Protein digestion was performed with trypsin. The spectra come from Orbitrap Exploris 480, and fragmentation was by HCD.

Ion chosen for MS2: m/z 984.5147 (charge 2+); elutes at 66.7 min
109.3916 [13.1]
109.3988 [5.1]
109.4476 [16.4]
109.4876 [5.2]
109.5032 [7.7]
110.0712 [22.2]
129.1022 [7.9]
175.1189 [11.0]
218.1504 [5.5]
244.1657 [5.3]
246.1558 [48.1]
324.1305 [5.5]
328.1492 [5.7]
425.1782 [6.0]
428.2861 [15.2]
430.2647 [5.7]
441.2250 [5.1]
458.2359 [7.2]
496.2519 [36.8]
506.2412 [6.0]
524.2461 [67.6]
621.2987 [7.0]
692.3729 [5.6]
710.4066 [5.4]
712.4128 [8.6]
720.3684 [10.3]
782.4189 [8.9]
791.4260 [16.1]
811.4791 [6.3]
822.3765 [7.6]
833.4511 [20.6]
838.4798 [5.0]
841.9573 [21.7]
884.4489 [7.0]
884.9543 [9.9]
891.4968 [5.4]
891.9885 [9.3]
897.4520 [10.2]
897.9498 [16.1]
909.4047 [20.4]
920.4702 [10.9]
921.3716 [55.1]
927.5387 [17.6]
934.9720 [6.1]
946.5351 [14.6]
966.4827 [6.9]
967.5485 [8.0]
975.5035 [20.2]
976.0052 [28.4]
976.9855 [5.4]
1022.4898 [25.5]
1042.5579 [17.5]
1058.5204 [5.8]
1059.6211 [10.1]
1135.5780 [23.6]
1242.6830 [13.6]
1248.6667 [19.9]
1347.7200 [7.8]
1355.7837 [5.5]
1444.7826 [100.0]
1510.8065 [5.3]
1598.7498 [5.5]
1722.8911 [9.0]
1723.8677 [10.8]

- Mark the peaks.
  - 175.1189: y1+
- 246.1558: y2+
- 458.2359: y4+
- 822.3765: y7+
- 909.4047: y8+
- 1022.4898: y9+
- 1135.5780: y10+
- 1248.6667: y11+
- 1347.7200: y12+
- 1444.7826: y13+
- 791.4260: y14++
- 884.4489: y16++
- 934.9720: y17++
- 524.2461: b5+
- 621.2987: b6+
- 720.3684: b7+
- 833.4511: b8+
- 946.5351: b9+
- 1059.6211: b10+
- 1510.8065: b14+
- 1722.8911: b16+
- 897.4520: b17++
- 782.4189: y14-H2O++
- 506.2412: b5-H2O+
- 496.2519: a5+
- 692.3729: a7+
- 975.5035: precursor-H2O++
- 976.0052: precursor-NH3++
- 324.1305: internal-GEH
- 425.1782: internal-TGEH
- 110.0712: immonium H
- 884.9543: y16++ isotope
- 897.9498: b17++ isotope

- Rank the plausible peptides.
  VTGEHPVLIISSYNPDAR
Reliability: 99%

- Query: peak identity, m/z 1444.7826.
  m/z 1444.7826 = y13+; the last 13 residues (PVLIISSYNPDAR), charge 1+.